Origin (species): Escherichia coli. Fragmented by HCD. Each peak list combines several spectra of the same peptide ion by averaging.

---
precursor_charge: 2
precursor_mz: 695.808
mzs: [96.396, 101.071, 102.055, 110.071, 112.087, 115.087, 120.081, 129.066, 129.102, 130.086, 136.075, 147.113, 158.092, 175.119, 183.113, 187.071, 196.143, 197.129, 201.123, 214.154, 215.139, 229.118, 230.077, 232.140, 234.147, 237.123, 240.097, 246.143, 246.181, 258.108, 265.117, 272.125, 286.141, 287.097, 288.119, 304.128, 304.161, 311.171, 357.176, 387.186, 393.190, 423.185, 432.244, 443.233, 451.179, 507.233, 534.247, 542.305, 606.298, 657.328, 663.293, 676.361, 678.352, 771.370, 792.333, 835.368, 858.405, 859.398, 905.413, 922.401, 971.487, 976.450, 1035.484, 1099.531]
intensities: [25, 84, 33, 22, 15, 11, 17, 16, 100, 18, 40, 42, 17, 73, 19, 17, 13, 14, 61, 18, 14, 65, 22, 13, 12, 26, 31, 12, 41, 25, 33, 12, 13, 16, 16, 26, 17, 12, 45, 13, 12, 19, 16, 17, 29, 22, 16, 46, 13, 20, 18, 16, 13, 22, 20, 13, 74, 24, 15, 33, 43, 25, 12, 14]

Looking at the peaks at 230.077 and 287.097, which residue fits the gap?
The distance between the peaks is 57.020, which fits the residue mass of glycine (G), 57.021.

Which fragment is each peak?
175.119 → y(1)
304.161 → y(2)
534.247 → y(4)
663.293 → y(5)
792.333 → y(6)
905.413 → y(7)
976.450 → y(8)
230.077 → b(2)
287.097 → b(3)
158.092 → y(1)-NH3
101.071 → imm(Q)
102.055 → imm(E)
112.087 → imm(R-NH3)

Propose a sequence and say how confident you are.
DNGQALEETEER, 99%

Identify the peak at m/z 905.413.
The peak at m/z 905.413 belongs to y(7), i.e. the last 7 residues (LEETEER), charge 1+.

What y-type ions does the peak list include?
y1, y2, y4, y5, y6, y7 and y8.